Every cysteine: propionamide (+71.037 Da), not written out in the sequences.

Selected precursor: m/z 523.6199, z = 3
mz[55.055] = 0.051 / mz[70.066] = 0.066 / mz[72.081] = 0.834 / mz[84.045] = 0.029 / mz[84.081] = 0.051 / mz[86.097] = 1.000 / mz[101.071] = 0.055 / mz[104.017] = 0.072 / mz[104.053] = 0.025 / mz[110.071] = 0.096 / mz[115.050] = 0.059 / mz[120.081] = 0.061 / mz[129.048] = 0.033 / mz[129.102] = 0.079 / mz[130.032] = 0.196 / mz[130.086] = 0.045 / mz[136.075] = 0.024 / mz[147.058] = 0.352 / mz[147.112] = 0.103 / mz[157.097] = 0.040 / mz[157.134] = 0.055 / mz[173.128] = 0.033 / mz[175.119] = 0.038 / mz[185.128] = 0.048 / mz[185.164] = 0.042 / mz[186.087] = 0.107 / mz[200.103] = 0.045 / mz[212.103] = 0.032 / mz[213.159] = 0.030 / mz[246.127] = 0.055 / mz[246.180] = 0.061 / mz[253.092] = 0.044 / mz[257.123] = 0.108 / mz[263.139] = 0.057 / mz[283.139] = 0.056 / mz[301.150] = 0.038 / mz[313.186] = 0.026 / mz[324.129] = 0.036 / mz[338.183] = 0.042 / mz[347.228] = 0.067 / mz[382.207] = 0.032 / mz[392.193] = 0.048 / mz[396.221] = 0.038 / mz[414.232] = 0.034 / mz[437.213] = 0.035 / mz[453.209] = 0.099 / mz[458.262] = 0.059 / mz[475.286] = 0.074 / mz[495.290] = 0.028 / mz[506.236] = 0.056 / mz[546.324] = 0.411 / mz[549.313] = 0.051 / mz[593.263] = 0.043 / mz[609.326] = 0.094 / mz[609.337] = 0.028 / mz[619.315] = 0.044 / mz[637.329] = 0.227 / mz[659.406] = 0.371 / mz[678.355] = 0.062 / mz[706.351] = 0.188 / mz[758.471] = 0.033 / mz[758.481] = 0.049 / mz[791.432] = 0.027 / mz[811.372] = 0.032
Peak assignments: 147.11 [y1+] | 246.18 [y2+] | 347.23 [y3+] | 475.29 [y4+] | 546.32 [y5+] | 659.41 [y6+] | 758.48 [y7+] | 338.18 [b3+] | 453.21 [b4+] | 637.33 [b6+] | 811.37 [b7+] | 129.10 [y1-H2O+] | 130.09 [y1-NH3+] | 458.26 [y4-NH3+] | 506.24 [b5-H2O+] | 619.32 [b6-H2O+] | 173.13 [a2+] | 609.34 [a6+] | 157.13 [AL-CO internal] | 185.13 [AL internal] | 185.16 [VL-CO internal] | 200.10 [AQ internal] | 213.16 [VL internal] | 253.09 [HD internal] | 283.14 [AQT-H2O internal] | 301.15 [AQT internal] | 313.19 [LAQ internal] | 324.13 [HDA internal] | 414.23 [LAQT internal] | 437.21 [LHDA internal] | 72.08 [Imm-V] | 84.05 [Imm-Q-NH3] | 84.08 [Imm-K-NH3] | 86.10 [Imm-L/I] | 101.07 [Imm-Q] | 110.07 [Imm-H]
Assignment: SLHDALCVLAQTVK
Confidence in the match: 99%
PTMs: only the fixed ones | Theoretical neutral mass: 1567.8392 Da | Mass error: -0.9 ppm | Bond coverage: 10 of 13 | Protein: T-complex protein 1 subunit beta (CCT2, P78371) | Taxon: Homo sapiens | Observed mass: 1567.838 Da

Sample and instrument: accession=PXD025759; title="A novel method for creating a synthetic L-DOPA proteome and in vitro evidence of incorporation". The sample originates from Homo sapiens. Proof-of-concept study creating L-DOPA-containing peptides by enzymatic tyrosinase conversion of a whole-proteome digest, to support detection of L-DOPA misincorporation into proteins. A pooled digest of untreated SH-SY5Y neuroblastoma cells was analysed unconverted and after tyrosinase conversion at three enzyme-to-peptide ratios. The sample: strain: SH-SY5Y; material: cell lysate tryptic digest (pooled, untreated cells); treatment: none (unconverted control digest); dose: none. Protease: trypsin. Instrument for these spectra: Q Exactive.